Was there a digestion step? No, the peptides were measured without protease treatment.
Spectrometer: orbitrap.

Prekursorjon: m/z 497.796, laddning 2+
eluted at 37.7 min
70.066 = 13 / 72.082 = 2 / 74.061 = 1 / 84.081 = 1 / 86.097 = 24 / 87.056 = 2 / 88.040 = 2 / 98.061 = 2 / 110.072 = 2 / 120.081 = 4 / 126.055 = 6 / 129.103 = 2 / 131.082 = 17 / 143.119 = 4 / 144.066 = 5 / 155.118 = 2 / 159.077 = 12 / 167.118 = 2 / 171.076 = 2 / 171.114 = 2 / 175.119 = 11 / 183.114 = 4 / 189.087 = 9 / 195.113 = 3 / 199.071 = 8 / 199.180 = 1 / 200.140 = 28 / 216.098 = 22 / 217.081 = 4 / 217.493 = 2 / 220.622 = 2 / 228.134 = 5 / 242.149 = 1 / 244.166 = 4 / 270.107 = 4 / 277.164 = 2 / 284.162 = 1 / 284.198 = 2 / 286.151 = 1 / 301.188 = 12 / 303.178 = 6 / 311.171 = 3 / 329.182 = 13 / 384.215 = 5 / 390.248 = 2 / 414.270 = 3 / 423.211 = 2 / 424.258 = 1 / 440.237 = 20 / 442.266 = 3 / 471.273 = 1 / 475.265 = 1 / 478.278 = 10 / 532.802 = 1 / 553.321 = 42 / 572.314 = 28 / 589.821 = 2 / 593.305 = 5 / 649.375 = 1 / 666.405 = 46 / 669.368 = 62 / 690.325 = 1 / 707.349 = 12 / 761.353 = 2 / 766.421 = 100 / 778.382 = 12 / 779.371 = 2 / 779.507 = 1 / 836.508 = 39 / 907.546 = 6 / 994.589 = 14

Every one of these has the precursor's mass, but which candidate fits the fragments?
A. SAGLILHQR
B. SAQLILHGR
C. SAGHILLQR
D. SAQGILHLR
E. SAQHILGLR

Choice A (SAGLILHQR).

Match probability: 0.99
Peak identities: 86.097 immonium L/I | 110.072 immonium H | 131.082 a2 | 143.119 int(GL-CO) | 159.077 b2 | 171.114 int(GL) | 175.119 y1 | 216.098 b3 | 242.149 int(AGL) | 277.164 y4 2+ | 284.198 int(GLI) | 286.151 y2-NH3 | 301.188 a4 | 303.178 y2 | 311.171 b4-H2O | 329.182 b4 | 390.248 y6 2+ | 414.270 a5 | 423.211 y3-NH3 | 424.258 b5-H2O | 440.237 y3 | 442.266 b5 | 553.321 y4 | 649.375 y5-NH3 | 666.405 y5 | 836.508 y7 | 907.546 y8